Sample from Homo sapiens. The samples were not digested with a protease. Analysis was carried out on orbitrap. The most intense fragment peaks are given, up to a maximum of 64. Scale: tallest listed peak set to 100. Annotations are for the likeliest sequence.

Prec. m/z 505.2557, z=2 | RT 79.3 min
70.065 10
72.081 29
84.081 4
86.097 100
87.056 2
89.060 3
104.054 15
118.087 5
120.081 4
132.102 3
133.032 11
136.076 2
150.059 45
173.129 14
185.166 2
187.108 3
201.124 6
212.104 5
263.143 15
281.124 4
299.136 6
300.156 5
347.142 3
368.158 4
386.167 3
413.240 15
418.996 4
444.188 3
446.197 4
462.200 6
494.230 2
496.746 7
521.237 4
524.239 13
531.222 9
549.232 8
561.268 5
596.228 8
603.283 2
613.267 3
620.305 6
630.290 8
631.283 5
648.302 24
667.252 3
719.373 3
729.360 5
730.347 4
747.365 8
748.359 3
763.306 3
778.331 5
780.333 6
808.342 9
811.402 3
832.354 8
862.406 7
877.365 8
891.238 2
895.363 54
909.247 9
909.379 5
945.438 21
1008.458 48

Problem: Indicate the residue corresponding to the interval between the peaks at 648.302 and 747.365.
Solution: The distance between the peaks is 99.063, which fits the residue mass of valine (V), 99.068.

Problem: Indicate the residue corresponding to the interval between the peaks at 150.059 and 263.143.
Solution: Observed difference: 113.084. Matching residue: leucine or isoleucine (L/I). Residue mass: 113.084.

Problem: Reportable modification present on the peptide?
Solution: Nope.

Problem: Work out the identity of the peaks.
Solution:
| m/z | ion |
|---|---|
| 150.059 | y1 |
| 263.143 | y2 |
| 299.136 | b3 |
| 386.167 | b4 |
| 549.232 | b5 |
| 648.302 | b6 |
| 747.365 | b7 |
| 281.124 | b3-H2O |
| 368.158 | b4-H2O |
| 531.222 | b5-H2O |
| 630.290 | b6-H2O |
| 631.283 | b6-NH3 |
| 729.360 | b7-H2O |
| 730.347 | b7-NH3 |
| 521.237 | a5 |
| 620.305 | a6 |
| 719.373 | a7 |
| 496.746 | parent-NH3++ |
| 212.104 | internal PN |
| 462.200 | internal PNSY |
| 561.268 | internal PNSYV |
| 70.065 | immonium P |
| 72.081 | immonium V |
| 86.097 | immonium L/I |
| 87.056 | immonium N |
| 104.054 | immonium M |
| 136.076 | immonium Y |

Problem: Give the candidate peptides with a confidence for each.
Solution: SPNSYVVIM
Estimated probability: 99%